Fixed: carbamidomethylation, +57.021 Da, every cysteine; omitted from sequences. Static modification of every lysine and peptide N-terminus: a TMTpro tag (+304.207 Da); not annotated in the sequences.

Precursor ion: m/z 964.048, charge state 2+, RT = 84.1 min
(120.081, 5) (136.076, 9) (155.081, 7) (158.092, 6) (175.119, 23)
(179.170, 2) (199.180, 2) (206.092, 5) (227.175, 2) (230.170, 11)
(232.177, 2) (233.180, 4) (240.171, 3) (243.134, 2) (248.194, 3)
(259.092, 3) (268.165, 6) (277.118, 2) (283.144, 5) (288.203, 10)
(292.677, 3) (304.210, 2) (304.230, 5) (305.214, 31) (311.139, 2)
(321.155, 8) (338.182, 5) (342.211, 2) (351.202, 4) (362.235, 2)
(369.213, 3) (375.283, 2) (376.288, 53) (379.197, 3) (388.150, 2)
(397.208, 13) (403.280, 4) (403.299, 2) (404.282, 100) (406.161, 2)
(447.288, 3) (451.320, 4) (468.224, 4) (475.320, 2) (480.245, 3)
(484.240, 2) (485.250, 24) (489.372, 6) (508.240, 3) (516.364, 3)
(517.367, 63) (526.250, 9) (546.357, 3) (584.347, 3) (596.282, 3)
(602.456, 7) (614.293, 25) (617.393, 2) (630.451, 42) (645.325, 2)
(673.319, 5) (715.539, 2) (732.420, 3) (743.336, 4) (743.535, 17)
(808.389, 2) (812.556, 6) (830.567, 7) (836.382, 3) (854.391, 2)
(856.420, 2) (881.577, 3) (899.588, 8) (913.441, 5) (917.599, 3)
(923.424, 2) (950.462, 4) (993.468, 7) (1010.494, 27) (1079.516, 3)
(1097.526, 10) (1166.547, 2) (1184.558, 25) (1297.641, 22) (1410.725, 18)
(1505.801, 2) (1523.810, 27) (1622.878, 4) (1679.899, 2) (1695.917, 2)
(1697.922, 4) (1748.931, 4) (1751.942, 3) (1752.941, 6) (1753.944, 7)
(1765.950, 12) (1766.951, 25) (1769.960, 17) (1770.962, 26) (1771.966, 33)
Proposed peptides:
  VLLLSSPGLEEFYR | firm
Calculated monoisotopic mass: 1926.0787 Da; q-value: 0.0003; Protein: Cell cycle and apoptosis regulator 2 (Ccar2, F1LM55); Location: 310-323; Species: Rattus norvegicus
Fragment annotation: y(1) = 175.119, y(2) = 338.182, y(3) = 485.250, y(4) = 614.293, y(5) = 743.336, y(6) = 856.420, y(7) = 913.441, y(8) = 1010.494, y(9) = 1097.526, y(10) = 1184.558, y(11) = 1297.641, y(12) = 1410.725, y(13) = 1523.810, b(1) = 404.282, b(2) = 517.367, b(3) = 630.451, b(4) = 743.535, b(5) = 830.567, b(6) = 917.599, y(1)-NH3 = 158.092, y(2)-NH3 = 321.155, y(3)-NH3 = 468.224, y(4)-H2O = 596.282, y(8)-NH3 = 993.468, y(9)-H2O = 1079.516, y(10)-H2O = 1166.547, y(13)-H2O = 1505.801, b(5)-H2O = 812.556, b(6)-H2O = 899.588, a(1) = 376.288, a(2) = 489.372, a(3) = 602.456, a(4) = 715.539, int PG = 155.081, int LL-CO = 199.180, int LL = 227.175, int LE = 243.134, int EE = 259.092, int PGL = 268.165, int EF = 277.118, int FY-CO = 283.144, int FY = 311.139, int EEF-H2O = 388.150, int PGLE = 397.208, int EEF = 406.161, int PGLEE = 526.250, int PGLEEF = 673.319, imm F = 120.081, imm Y = 136.076, intact tag = 305.214

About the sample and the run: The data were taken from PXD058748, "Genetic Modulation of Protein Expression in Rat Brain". Biological source: Rattus norvegicus. The digesting enzyme was trypsin. The peptide ions were fragmented by HCD; the mass spectrometer was Orbitrap Fusion.